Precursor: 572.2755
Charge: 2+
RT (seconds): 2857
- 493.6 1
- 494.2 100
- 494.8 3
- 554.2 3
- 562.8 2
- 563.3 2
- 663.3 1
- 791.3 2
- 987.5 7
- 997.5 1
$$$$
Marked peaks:
791.3 → y6
987.5 → y8 +PV
494.2 → y8(2+)
663.3 → b6
997.5 → b9 +GYN
563.3 → prec-18(2+)
Interpretation: GVPVYM[Oxidation]GYNK, very likely, 90%
Modified residues: oxidation on M6
Theoretical neutral mass: 1142.5430 Da
Precursor error: -5.8 ppm
Share of listed intensity explained: 92%
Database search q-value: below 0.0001
Protein's organism: Prymnesium parvum
Observed mass: 1142.536 Da
Residues the ladder does not order: G1-V2, P3-V4, Y5-M6, G7-N9

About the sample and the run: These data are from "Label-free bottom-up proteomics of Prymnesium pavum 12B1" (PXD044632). Species of origin: Prymnesium parvum. Protein cleavage by trypsin. Note that the data were acquired on Orbitrap Fusion with CID fragmentation. Expect fragment mass errors of up to 0.5 m/z.